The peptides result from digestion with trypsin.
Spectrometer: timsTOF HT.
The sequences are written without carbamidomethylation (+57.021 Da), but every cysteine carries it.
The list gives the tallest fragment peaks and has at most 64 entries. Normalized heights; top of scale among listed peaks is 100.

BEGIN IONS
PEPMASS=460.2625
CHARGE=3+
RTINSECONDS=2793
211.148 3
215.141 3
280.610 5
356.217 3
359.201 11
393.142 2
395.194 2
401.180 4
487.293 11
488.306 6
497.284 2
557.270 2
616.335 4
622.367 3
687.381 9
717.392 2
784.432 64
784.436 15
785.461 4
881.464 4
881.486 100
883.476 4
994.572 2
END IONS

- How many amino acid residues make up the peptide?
  13 amino acid residues.

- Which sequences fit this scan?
  1) AAIELPPAEKPSR | near certain, 99%

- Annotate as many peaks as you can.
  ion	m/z
y(3)	359.201
y(4)	487.293
y(5)	616.335
y(6)	687.381
y(7)	784.432
y(8)	881.486
y(9)	994.572
internal IEL	356.217
internal PPAE	395.194

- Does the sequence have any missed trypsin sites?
  None.

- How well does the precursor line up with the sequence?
  The calculated value is m/z 460.2611, and the resulting error is +2.9 ppm.